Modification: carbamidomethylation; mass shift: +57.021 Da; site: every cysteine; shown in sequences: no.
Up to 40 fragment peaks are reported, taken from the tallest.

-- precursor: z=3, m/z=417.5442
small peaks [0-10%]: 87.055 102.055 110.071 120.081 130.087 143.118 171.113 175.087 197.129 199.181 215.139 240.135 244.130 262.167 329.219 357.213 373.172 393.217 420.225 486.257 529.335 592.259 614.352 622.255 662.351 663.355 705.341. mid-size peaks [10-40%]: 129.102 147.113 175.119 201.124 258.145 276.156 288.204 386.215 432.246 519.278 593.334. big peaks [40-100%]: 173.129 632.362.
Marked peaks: -
Peptide candidates: no confident match

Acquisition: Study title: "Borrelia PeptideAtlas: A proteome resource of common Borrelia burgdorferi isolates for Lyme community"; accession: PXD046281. Derived from Borreliella burgdorferi. Recorded for this sample: run type: fraction series; strain: B31-5A4; extract: total proteome, high pH reversed-phase fractionation; fraction: fraction 2.